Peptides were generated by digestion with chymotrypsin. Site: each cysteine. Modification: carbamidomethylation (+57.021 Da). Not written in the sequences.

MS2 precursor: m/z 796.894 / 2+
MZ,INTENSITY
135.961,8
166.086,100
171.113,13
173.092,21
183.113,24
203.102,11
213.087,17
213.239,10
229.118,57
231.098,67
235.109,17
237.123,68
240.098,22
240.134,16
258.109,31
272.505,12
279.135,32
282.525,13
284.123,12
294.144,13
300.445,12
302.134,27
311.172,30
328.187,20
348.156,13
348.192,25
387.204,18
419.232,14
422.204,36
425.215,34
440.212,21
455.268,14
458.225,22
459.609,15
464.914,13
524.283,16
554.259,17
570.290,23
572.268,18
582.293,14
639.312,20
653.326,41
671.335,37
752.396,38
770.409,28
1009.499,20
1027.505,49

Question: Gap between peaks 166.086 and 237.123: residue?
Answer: The separation is 71.037, consistent with alanine (A) at residue mass 71.037.

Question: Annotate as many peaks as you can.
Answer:
m/z 166.086: y1 +F
m/z 237.123: y2 +A
m/z 229.118: b2 +LD
m/z 328.187: b3 +V
m/z 570.290: b7
m/z 671.335: b8 +T
m/z 770.409: b9 +V
m/z 1027.505: b11 +EQ
m/z 348.156: y3-H2O
m/z 653.326: b8-H2O
m/z 752.396: b9-H2O
m/z 1009.499: b11-H2O
m/z 173.092: internal AT
m/z 203.102: internal TE-CO
m/z 213.087: internal TE-H2O
m/z 231.098: internal TE
m/z 240.098: internal EQ-H2O
m/z 258.109: internal EQ
m/z 284.123: internal TEA-H2O
m/z 302.134: internal TEA
m/z 458.225: internal TVEQ

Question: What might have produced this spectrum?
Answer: LDVGGGATVEQVTEAF
Confidence: 99%
Other candidates: none in contention

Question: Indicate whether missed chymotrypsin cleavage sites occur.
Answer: Total missed: 1 (after L1).

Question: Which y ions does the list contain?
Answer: y1 and y2.